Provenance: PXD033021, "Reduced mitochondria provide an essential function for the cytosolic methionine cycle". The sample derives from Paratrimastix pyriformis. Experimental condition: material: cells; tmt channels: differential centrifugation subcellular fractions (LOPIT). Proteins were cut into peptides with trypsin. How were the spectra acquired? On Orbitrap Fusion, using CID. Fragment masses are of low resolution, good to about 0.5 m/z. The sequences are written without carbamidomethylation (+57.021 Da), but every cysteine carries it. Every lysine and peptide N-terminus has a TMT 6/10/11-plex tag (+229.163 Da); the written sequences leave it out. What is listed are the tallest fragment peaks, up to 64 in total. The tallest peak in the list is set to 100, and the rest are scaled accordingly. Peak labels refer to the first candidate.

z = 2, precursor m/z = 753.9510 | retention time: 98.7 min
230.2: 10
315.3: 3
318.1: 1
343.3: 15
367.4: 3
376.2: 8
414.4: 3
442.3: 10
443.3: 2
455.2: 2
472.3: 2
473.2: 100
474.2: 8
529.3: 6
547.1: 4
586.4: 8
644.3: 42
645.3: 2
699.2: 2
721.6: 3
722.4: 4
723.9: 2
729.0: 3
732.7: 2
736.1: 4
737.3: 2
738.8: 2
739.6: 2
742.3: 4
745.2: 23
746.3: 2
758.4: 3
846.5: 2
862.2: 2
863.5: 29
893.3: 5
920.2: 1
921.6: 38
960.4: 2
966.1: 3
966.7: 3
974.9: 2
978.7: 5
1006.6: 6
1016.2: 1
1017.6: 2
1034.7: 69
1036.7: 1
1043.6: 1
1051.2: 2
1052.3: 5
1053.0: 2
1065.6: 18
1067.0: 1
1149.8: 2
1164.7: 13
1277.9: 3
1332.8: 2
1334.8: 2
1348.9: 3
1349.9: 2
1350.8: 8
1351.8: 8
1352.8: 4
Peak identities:
315.3	a1
343.3	b1
376.2	y1
414.4	a2
442.3	b2
443.3	b2 isotope
473.2	y2
474.2	y2 isotope
529.3	b3
586.4	y3
644.3	b4
645.3	b4 isotope
745.2	parent-H2O 2+
758.4	b5
846.5	y5-NH3
863.5	y5
921.6	b6
1006.6	a7
1034.7	b7
1065.6	y7
1164.7	y8
Matches:
1) LVSDNYIPK	very strong, 99%
Monoisotopic mass: 1505.8859 Da
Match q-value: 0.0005
Order not fixed by the main ion series: none